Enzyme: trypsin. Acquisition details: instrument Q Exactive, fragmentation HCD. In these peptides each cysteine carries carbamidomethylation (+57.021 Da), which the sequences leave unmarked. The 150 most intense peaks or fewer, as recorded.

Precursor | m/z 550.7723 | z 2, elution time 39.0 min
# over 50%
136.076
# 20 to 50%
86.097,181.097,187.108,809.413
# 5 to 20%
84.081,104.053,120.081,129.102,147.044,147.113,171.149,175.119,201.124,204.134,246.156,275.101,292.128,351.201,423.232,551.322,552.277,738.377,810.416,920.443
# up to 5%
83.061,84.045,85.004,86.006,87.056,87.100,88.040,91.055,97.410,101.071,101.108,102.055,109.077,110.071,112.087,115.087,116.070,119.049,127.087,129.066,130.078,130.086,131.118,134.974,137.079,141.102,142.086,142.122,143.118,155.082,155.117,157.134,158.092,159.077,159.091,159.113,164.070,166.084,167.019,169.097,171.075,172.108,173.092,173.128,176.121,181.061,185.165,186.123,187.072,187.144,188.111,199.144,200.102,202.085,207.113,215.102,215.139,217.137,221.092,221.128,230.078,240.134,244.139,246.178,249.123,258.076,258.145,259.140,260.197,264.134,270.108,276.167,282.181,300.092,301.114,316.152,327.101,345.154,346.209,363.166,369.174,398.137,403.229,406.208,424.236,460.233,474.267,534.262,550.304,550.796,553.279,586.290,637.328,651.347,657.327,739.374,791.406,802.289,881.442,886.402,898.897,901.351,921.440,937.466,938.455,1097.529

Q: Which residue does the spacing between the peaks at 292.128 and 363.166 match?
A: Observed difference: 71.038. Matching residue: alanine (A). Residue mass: 71.037.

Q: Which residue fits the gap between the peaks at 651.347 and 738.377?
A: The spacing of 87.030 matches serine (S), whose residue mass is 87.032.

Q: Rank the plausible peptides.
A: YQASVEFTR
How sure: 0.99

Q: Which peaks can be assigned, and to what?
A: 84.05 is E-H2O immonium, 101.07 is Q immonium, 102.06 is E immonium, 112.09 is R-NH3 immonium, 120.08 is F immonium, 136.08 is Y immonium, 137.08 is Y immonium 13C, 158.09 is y1-NH3, 159.08 is internal AS, 159.11 is internal SV-CO, 169.10 is internal SV-H2O, 172.11 is internal QA-CO, 175.12 is y1, 176.12 is y1 13C, 187.11 is internal SV, 188.11 is internal SV 13C, 200.10 is internal QA, 221.13 is internal FT-CO, 240.13 is internal ASV-H2O, 249.12 is internal FT, 258.15 is internal ASV, 259.14 is y2-NH3, 264.13 is a2, 275.10 is b2-NH3, 276.17 is y2, 292.13 is b2, 316.15 is internal SVE, 345.15 is b3-H2O, 363.17 is b3, 406.21 is y3-NH3, 423.23 is y3, 424.24 is y3 13C, 460.23 is y8-H2O++, 534.26 is y4-H2O, 651.35 is y5, 738.38 is y6, 739.37 is y6 13C, 791.41 is y7-H2O, 809.41 is y7, 810.42 is y7 13C, 920.44 is y8-NH3, 921.44 is y8-NH3 13C, 937.47 is y8

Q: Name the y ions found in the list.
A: y1, y2, y3, y5, y6, y7 and y8.

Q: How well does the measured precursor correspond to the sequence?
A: Calculated m/z: 550.7722; error: +0.2 ppm.

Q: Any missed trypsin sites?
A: No, none.

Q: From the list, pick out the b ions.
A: b2 and b3.